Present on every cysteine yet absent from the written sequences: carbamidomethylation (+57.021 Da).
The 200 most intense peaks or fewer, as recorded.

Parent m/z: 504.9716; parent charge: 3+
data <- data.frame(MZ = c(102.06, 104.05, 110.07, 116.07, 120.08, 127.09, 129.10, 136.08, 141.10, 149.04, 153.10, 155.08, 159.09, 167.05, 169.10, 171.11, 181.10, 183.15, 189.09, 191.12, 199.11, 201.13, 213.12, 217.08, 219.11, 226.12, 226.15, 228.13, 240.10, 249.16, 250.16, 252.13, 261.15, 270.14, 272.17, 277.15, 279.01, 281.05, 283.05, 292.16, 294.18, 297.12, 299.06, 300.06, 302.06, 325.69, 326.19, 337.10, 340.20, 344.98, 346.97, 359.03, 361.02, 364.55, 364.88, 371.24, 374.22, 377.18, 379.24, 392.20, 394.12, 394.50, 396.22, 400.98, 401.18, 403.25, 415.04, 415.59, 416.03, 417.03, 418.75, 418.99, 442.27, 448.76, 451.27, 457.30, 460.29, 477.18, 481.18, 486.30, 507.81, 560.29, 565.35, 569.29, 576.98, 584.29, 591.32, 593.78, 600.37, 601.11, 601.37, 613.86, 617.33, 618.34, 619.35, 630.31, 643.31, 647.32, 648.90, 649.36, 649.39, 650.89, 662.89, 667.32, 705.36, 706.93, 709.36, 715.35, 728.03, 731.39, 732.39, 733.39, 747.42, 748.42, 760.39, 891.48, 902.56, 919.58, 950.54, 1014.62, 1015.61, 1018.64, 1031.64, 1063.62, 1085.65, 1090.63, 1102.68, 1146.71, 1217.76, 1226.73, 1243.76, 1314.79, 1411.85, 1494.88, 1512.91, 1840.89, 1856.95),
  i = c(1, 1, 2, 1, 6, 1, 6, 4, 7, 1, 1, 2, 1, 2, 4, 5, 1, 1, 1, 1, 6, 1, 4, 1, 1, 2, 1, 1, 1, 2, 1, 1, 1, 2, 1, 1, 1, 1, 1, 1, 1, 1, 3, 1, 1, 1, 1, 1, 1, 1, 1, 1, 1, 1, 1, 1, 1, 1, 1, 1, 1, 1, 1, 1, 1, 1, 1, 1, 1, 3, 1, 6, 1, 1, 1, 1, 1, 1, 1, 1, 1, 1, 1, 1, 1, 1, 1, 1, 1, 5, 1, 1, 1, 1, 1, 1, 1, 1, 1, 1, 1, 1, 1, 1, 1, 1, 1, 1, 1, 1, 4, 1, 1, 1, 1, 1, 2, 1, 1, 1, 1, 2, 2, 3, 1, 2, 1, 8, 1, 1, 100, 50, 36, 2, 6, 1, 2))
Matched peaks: 116.07: y1, 213.12: y2, 919.58: y8, 460.29: y8 2+, 1018.64: y9, 1146.71: y10, 1243.76: y11, 1314.79: y12, 1411.85: y13, 199.11: b2, 270.14: b3, 650.89: b12 2+, 902.56: y8-NH3, 565.35: y10-NH3 2+, 1226.73: y11-NH3, 613.86: y11-NH3 2+, 649.39: y12-NH3 2+, 181.10: b2-H2O, 252.13: b3-H2O, 171.11: a2, 141.10: int(PA-CO), 169.10: int(PA), 226.12: int(PQ), 228.13: int(QV), 396.22: int(APQV)
Ranking:
1. TPAPQVPARRLLPP (prob. 99%)
Modified residues: none
Elemental formula: C69H117N21O17
Calculated monoisotopic mass: 1511.8936 Da
Error: -0.4 ppm
Intensity explained: 68%
Backbone bonds with an ion: 8 of 13
Species: Homo sapiens
Order taken from the database: P7-L12

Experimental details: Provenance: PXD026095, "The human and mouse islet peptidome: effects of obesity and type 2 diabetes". The study covers Homo sapiens and Mus musculus. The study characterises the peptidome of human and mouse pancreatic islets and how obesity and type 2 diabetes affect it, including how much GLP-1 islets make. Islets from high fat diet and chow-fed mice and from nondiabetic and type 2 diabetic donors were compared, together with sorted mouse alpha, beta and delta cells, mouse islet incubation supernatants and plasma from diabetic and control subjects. Enzyme: none (no digestion step). Spectra were acquired on Q Exactive.